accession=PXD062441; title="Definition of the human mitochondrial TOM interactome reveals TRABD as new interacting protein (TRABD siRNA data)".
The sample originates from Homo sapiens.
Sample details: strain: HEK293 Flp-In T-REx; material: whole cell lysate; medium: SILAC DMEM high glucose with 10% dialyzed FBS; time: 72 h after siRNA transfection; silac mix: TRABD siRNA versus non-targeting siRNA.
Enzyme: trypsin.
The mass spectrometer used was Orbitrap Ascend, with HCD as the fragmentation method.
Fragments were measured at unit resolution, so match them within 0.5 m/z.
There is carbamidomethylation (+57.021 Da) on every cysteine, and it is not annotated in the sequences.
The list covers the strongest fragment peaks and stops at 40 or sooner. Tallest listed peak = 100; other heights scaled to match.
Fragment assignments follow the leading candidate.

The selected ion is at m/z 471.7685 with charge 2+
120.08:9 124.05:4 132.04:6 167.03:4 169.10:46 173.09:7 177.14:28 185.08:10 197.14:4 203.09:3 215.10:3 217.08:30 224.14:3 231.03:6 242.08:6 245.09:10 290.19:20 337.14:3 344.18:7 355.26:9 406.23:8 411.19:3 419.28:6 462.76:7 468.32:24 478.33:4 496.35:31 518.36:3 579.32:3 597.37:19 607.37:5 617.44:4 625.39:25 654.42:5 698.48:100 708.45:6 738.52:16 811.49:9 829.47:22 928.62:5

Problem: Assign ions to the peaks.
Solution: {"185.08": "y1", "242.08": "y2", "355.26": "y3", "468.32": "y4", "597.37": "y5", "698.48": "y6", "829.47": "y7", "245.09": "b2", "167.03": "y1-18", "224.14": "y2-18", "337.14": "y3-18", "579.32": "y5-18", "290.19": "y5-18^2+", "811.49": "y7-18", "406.23": "y7-18^2+", "217.08": "a2", "462.76": "precursor-18^2+"}

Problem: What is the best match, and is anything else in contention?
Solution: LMTEILGR(+10)
Assignment confidence: very high, 99%

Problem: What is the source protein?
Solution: Cleavage and polyadenylation specificity factor subunit 5 (NUDT21, O43809), residues 124 to 131.

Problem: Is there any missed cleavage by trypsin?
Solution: It has none.

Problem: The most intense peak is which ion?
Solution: The peak at m/z 698.48 is y6: the last 6 residues (TEILGR), charge 1+.

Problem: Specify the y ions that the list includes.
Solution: y1, y2, y3, y4, y5, y6 and y7.